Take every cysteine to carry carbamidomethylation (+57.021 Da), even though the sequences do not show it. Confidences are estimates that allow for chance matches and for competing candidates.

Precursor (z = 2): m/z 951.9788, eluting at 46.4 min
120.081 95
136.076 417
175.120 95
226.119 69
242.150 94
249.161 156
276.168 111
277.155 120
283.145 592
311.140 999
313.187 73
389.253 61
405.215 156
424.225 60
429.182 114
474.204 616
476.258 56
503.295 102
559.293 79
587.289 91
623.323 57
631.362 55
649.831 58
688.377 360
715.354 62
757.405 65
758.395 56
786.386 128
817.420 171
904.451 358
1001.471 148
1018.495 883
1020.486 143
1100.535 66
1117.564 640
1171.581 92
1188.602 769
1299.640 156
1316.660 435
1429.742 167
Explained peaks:
imm. F	120.081
imm. Y	136.076
y1	175.120
internal-LQ	242.150
internal-YL-CO	249.161
y2	276.168
internal-YL	277.155
a2	283.145
b2	311.140
internal-LQA	313.187
y3	389.253
internal-YLQ	405.215
internal-FYL	424.225
b3	474.204
y4	503.295
a4	559.293
b4	587.289
y12-H2O 2+	649.831
y6	688.377
b5	715.354
a6	758.395
b6	786.386
y7	817.420
y8	904.451
y9-NH3	1001.471
y9	1018.495
y10-NH3	1100.535
y10	1117.564
y11-NH3	1171.581
y11	1188.602
y12-NH3	1299.640
y12	1316.660
y13	1429.742
Candidate: YFYLQAVNSEGQNLTR
ID confidence: very strong, 99%
Formula: C85H127N23O27
Calculated monoisotopic mass: 1901.9272 Da
Mass error: +8.3 ppm
Bonds covered: 13 of 15
From protein: Protein O-glucosyltransferase 3 (POGLUT3, Q7Z4H8)
Protein positions: 49-64
Protein's organism: Homo sapiens
Neutral mass: 1901.943 Da

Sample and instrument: Sample from Homo sapiens. Proteins were digested with trypsin. The method of fragmentation was HCD.